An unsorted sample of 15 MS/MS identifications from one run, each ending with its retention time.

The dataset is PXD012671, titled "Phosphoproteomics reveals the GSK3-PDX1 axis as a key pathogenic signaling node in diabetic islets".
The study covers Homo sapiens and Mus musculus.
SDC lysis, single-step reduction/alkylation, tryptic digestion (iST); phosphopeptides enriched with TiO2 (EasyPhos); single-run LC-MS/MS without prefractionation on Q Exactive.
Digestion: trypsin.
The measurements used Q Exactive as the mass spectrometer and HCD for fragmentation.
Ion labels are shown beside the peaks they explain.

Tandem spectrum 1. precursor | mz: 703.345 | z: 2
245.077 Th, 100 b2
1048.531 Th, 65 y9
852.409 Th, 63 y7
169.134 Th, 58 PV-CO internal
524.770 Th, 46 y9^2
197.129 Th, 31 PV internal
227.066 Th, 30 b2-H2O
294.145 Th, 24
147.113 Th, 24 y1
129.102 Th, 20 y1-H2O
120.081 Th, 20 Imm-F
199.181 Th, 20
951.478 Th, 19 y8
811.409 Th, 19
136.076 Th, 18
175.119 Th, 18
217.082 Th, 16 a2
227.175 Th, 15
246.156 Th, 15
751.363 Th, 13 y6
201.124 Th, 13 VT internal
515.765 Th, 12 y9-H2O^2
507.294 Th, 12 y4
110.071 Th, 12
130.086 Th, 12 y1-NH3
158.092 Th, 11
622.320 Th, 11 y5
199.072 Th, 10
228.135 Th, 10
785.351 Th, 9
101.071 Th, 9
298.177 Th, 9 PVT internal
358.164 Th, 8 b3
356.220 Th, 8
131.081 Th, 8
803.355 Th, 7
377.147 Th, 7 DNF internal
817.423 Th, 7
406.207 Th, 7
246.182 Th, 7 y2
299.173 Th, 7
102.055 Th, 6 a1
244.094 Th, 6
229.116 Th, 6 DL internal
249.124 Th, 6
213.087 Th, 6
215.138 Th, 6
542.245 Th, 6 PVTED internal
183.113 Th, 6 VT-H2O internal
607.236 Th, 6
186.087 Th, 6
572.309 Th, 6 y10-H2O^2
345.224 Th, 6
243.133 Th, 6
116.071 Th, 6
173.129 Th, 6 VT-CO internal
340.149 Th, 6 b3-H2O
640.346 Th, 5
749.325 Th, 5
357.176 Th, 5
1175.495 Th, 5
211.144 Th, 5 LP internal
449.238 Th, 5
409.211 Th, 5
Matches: {"EDLPVTEDNFVK": "99%"}
Elution time: 70.1 minutes

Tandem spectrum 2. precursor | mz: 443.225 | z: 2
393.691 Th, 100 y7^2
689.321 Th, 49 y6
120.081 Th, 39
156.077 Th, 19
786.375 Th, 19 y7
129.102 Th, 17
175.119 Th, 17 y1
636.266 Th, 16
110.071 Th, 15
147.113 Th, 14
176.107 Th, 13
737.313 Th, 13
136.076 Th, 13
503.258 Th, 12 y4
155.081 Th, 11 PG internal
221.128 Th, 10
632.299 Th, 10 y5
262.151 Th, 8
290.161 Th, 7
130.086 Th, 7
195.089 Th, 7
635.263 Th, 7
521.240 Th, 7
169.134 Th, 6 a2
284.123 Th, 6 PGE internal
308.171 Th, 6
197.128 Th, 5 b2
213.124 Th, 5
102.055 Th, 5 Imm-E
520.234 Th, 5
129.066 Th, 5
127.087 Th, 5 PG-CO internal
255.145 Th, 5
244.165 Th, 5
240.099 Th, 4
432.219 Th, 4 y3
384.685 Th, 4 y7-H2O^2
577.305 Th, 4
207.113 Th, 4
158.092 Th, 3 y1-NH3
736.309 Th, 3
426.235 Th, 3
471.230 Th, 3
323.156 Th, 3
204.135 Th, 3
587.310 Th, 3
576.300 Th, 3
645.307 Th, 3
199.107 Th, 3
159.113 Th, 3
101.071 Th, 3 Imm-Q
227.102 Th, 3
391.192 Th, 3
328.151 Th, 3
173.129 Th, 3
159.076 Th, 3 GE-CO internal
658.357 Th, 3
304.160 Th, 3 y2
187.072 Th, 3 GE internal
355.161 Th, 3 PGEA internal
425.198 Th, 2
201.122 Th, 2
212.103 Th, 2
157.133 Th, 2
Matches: {"VPGEAQER": "99%"}
Elution time: 14.1 minutes

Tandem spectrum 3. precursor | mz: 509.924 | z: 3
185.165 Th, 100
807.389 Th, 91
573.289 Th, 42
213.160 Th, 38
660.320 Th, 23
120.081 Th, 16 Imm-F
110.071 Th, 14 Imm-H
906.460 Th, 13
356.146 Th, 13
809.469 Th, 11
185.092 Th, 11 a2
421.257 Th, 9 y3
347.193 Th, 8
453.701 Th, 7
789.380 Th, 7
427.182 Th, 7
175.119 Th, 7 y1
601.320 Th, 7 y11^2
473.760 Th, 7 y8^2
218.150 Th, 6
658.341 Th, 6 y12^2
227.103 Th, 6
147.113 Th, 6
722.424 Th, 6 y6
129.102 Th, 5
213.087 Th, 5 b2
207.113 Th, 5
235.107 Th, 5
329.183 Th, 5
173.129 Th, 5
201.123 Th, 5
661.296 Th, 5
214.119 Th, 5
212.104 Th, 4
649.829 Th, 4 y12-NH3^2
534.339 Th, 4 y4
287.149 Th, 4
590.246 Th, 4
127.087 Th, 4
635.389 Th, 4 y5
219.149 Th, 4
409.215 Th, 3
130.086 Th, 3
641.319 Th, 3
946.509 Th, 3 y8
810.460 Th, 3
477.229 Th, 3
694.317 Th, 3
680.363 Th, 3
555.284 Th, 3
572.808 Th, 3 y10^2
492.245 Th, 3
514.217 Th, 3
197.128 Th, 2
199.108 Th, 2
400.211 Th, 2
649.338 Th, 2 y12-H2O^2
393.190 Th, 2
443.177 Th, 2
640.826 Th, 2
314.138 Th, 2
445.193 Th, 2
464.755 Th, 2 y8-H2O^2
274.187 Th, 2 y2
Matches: {"DPNGPTHSSTLFVR": "99%"}
Probable co-eluting peptide: IVFSPEEAK, charge 2, m/z 510.28; its peaks: y1 147.113 | b2 213.160 | y2 218.150 | y3 347.193 | y5 573.289 | y6 660.320 | y7 807.389 | y8 906.460
Elution time: 52.6 minutes

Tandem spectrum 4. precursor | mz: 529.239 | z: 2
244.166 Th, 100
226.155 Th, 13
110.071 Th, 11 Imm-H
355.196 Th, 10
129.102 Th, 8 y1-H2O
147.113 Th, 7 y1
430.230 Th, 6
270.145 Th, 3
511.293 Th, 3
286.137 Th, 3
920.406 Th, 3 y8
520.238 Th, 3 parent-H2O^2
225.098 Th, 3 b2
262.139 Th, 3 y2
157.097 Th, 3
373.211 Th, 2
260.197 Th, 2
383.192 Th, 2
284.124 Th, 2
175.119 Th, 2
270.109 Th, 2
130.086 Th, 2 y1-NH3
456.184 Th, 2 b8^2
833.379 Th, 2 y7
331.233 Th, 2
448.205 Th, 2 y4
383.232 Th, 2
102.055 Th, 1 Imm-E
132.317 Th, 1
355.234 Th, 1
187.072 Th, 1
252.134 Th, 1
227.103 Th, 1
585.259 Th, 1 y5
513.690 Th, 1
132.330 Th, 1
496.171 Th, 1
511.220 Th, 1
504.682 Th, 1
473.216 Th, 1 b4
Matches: {"HSTFHGEDK": "99%"}
Elution time: 9.4 minutes

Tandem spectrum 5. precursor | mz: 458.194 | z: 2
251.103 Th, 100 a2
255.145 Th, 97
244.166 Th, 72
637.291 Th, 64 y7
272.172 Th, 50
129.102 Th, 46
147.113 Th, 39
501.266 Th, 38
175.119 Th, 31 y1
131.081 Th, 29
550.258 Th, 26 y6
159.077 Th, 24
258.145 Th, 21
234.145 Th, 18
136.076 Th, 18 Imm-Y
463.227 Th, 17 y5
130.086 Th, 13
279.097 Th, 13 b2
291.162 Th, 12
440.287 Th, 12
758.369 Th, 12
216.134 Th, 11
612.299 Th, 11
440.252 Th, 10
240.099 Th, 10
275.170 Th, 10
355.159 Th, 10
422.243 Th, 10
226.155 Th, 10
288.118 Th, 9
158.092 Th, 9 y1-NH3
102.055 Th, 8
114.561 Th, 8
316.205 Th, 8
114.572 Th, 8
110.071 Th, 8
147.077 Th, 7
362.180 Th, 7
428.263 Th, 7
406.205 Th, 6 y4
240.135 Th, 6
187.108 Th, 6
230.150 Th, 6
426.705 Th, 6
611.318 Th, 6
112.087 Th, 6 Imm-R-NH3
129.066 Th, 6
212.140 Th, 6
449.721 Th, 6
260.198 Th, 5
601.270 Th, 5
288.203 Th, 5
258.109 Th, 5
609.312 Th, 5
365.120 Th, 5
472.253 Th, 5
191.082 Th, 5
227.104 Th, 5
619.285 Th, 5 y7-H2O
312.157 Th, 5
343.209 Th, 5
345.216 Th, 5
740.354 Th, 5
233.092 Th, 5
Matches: {"DYSSGGSSR": "99%"}
Elution time: 7.9 minutes

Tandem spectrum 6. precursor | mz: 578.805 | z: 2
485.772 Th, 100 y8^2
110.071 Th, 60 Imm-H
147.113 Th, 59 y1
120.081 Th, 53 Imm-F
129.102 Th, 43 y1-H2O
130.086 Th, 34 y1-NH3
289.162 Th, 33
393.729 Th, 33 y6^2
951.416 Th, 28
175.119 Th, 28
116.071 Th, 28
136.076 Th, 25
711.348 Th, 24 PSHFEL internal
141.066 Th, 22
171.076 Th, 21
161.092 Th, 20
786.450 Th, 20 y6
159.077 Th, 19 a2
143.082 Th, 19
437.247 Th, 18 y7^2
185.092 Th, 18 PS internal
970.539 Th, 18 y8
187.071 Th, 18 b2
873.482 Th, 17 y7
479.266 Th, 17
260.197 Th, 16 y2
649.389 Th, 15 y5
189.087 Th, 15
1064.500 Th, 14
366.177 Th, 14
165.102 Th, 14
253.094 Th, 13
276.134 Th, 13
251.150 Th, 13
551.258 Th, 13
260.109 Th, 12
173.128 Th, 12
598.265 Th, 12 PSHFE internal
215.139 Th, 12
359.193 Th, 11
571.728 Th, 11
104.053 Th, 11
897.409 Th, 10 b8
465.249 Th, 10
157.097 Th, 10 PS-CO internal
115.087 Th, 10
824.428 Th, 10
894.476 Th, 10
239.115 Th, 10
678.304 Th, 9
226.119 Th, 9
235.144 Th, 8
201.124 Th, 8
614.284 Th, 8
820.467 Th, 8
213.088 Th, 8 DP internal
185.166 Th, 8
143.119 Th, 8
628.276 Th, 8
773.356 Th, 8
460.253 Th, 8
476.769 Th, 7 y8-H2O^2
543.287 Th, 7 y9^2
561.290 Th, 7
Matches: {"ADPSHFELLK": "99%"}
Elution time: 62.2 minutes

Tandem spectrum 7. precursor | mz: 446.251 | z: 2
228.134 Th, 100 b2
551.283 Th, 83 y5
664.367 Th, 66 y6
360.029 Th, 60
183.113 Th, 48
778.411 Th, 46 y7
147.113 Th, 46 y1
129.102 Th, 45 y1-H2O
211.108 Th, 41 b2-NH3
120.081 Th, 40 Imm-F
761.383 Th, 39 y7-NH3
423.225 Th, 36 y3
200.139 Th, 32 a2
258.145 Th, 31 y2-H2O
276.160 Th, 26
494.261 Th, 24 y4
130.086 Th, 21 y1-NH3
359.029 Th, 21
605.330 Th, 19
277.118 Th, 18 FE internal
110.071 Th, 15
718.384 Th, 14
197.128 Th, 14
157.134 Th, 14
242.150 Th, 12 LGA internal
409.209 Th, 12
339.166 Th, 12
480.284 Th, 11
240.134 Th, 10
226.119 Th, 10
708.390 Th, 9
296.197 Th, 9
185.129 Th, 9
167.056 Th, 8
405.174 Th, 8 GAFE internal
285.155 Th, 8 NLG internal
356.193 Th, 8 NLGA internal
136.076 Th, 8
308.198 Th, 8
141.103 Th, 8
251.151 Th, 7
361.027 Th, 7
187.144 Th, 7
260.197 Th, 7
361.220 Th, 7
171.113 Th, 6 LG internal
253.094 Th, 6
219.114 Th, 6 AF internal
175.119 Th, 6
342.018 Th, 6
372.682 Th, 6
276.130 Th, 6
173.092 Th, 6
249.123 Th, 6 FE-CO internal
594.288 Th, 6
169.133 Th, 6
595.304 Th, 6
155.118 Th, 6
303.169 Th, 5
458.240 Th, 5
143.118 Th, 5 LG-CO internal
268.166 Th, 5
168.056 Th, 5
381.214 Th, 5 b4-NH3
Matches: {"LNLGAFEK": "99%"}
Elution time: 66.7 minutes

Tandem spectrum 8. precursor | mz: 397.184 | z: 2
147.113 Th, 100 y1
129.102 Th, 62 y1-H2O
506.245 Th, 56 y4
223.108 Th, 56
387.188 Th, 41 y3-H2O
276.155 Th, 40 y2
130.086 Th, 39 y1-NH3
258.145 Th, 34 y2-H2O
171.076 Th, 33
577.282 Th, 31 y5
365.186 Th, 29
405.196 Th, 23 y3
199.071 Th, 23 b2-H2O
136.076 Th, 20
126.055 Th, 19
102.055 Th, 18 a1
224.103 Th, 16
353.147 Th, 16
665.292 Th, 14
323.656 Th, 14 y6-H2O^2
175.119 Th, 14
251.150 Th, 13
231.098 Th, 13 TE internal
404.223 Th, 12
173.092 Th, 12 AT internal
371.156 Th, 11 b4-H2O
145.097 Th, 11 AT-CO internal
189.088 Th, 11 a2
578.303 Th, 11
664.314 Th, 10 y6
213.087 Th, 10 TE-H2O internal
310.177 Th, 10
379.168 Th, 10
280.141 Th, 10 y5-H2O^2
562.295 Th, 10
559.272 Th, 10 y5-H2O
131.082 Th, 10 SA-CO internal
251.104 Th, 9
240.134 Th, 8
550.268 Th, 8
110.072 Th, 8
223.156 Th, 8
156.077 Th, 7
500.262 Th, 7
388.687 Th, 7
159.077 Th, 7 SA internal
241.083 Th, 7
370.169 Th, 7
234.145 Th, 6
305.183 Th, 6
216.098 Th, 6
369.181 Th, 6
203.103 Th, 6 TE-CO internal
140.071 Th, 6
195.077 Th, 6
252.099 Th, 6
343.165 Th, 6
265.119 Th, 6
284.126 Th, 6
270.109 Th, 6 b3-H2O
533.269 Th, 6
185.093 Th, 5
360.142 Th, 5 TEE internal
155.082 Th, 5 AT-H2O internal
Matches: {"ESATEEK": "99%"}
Elution time: 1.1 minutes

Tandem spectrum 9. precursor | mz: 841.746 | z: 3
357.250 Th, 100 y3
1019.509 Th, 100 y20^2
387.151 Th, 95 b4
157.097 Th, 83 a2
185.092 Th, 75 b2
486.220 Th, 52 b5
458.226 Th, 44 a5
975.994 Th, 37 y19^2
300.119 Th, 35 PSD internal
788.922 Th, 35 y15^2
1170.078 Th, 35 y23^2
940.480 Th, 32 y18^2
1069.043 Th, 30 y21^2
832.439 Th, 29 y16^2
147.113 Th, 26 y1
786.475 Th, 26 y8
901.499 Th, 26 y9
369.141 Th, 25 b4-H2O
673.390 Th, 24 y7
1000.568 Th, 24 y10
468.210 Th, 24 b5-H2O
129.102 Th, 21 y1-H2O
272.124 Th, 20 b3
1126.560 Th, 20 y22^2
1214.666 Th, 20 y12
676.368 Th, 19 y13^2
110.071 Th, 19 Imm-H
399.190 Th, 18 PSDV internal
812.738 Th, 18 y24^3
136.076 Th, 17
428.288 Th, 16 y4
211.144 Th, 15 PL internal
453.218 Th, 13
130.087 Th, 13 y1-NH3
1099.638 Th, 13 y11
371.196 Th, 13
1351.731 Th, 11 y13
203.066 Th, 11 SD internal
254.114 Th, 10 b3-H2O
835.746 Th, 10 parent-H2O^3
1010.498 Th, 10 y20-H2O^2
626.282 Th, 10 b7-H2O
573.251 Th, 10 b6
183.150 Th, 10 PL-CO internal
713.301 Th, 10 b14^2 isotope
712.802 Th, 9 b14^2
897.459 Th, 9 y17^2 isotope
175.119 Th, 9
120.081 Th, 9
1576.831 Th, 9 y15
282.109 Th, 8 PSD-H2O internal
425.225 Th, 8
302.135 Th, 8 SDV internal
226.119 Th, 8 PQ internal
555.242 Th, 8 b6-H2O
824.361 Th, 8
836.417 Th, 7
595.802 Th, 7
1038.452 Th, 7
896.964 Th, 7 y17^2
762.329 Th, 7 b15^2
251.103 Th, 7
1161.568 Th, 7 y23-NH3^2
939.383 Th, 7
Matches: {"SPSDVSASESPQHDVVDLGSTAPLK": "99%"}
Elution time: 71.5 minutes

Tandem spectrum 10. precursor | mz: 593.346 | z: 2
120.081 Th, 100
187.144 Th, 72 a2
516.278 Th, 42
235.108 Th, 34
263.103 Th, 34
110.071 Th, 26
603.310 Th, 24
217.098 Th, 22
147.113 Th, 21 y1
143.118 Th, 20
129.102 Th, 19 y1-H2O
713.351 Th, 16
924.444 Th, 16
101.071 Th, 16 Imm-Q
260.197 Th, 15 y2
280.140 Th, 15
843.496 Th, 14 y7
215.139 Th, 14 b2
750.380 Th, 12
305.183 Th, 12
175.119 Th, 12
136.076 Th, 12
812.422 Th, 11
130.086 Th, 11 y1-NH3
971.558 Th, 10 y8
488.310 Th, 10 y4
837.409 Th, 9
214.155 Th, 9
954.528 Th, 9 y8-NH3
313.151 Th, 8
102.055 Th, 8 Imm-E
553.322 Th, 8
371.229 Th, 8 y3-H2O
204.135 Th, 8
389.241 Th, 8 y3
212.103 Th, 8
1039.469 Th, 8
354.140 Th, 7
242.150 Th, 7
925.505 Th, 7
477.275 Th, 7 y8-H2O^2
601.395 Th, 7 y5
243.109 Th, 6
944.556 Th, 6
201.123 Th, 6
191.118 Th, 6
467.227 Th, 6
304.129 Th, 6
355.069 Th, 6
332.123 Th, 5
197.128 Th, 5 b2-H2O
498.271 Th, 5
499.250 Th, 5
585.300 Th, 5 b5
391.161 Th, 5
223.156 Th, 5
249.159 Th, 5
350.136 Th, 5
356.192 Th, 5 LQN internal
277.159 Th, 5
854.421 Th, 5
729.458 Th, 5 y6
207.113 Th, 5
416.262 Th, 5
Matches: {"TLQNQLVELK": "99%"}
Probable co-eluting peptide: AAHIFNEALVC(cam)HQIR, charge 3, m/z 593.64; its peaks: y1 175.119 | b3 280.140 | y3 416.262 | y4 553.322 | y5 713.351 | y6 812.422 | b8 854.421 | y7 925.505
Elution time: 66.8 minutes

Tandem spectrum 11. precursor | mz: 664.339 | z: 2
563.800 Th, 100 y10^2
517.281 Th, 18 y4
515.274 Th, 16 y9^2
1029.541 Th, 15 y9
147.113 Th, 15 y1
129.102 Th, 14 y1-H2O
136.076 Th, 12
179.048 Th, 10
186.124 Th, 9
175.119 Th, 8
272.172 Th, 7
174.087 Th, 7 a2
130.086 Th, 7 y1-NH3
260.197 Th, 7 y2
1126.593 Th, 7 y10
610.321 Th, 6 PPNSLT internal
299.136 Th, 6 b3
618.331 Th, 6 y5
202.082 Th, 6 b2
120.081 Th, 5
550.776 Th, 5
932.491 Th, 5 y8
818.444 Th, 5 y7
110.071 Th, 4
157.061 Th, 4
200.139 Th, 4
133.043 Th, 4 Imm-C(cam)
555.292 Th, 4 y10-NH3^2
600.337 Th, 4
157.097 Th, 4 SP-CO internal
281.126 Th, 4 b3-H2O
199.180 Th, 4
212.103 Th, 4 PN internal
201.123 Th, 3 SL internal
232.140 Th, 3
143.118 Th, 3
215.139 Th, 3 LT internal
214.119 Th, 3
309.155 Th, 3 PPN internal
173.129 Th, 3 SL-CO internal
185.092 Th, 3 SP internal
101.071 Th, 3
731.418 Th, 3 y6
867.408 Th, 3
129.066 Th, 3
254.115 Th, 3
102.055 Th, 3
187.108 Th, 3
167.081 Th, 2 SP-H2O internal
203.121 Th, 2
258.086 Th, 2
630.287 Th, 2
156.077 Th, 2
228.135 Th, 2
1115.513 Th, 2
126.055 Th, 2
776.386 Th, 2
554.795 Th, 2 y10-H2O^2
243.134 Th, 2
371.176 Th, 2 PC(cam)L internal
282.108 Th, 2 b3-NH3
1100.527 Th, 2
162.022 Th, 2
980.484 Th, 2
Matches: {"NSPPNSLTPC(cam)LK": "99%"}
Elution time: 55.2 minutes

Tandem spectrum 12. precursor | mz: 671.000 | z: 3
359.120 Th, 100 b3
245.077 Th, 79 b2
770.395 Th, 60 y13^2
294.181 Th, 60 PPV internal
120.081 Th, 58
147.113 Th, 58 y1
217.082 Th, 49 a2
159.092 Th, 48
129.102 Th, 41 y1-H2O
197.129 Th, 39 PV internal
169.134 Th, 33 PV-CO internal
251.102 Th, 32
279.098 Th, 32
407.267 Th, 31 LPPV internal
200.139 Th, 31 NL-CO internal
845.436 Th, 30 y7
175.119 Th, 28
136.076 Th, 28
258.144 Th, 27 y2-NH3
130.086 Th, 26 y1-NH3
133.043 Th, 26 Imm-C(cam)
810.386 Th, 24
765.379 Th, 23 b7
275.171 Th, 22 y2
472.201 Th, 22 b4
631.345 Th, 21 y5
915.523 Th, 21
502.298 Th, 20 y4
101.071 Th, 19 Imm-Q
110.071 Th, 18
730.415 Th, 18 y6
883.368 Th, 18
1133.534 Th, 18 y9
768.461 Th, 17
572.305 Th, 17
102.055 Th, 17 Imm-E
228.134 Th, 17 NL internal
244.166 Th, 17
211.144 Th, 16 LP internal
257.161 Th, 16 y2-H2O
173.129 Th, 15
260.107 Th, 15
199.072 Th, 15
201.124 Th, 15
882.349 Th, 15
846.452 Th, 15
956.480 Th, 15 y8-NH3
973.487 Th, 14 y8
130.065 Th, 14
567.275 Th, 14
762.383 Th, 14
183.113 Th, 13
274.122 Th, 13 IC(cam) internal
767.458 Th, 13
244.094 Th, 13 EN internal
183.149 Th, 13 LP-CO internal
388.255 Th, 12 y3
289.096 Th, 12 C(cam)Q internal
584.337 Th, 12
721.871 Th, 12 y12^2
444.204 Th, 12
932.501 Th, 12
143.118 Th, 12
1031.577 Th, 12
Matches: {"DENLPPVIC(cam)QDVENLQK": "99%"}
Elution time: 92.4 minutes

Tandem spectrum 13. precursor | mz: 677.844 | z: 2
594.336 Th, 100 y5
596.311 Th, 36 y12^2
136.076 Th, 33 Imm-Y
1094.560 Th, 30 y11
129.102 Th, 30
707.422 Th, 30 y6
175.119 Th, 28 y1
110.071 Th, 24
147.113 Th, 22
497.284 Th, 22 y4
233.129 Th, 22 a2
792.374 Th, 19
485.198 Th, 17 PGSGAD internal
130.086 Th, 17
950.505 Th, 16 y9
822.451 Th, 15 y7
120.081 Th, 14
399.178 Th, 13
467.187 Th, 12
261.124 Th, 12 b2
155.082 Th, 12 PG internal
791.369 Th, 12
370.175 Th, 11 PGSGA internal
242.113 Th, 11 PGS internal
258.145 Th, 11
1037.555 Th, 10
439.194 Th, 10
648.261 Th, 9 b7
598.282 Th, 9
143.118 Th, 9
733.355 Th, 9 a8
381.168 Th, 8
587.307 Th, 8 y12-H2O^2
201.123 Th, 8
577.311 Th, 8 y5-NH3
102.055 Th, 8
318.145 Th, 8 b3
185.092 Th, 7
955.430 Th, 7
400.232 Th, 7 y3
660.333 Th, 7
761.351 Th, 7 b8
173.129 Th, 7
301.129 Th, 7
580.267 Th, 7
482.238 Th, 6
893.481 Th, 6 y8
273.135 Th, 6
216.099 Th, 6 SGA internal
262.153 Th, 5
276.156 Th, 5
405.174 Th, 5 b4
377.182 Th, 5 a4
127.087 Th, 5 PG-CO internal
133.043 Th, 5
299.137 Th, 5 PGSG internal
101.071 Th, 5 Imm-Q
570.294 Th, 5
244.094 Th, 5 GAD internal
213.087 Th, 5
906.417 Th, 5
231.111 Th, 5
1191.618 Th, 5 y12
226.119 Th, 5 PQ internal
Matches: {"YPGSGADLPPPQR": "99%"}
Elution time: 44.2 minutes

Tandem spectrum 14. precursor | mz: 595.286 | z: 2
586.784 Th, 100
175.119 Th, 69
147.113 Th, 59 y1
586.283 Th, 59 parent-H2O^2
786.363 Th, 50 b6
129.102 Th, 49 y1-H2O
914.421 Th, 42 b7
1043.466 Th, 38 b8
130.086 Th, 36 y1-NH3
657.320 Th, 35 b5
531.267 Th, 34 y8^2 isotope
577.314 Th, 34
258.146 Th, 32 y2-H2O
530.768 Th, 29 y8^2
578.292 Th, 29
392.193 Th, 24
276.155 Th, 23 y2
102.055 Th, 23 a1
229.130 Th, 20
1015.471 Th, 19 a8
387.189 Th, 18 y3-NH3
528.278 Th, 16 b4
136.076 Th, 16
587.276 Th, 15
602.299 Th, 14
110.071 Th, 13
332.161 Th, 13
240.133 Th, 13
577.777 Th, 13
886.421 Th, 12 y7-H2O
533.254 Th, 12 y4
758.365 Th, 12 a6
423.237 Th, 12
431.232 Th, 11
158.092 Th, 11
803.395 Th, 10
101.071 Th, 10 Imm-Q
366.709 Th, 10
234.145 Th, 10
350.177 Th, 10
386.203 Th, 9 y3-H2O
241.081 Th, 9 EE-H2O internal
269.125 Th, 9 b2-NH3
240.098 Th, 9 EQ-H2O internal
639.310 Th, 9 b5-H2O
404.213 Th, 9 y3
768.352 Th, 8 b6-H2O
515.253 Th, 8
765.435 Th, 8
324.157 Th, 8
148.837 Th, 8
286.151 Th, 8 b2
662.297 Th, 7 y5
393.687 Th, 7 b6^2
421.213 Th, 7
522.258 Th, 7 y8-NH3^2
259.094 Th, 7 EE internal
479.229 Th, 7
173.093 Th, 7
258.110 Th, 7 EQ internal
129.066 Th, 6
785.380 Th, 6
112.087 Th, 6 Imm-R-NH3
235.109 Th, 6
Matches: {"ERELEEQEK": "90%"}
Elution time: 13.6 minutes

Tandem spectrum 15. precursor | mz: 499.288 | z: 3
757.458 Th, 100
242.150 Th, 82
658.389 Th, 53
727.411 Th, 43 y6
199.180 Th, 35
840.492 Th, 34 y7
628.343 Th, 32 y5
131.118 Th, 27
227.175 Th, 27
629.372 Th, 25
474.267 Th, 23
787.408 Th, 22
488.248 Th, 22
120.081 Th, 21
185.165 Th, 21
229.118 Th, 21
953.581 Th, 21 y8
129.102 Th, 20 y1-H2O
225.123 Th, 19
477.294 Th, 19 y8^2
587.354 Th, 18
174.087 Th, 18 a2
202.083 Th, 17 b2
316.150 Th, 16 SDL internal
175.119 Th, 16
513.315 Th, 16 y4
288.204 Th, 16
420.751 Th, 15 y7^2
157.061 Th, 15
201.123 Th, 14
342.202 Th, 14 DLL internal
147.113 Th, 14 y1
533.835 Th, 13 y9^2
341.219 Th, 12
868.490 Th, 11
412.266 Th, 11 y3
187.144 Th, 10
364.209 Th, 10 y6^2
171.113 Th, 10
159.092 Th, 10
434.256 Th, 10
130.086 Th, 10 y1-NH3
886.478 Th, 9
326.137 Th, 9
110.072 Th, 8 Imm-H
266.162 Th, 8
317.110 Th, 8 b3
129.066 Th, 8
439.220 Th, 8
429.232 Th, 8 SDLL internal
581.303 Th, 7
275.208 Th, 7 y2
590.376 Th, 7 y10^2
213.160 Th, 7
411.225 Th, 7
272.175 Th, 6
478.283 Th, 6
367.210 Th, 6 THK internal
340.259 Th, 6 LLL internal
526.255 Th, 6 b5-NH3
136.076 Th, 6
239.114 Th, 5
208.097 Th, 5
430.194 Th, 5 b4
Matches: {"NSDLLLLVDTHKK": "99%"}
Elution time: 75.3 minutes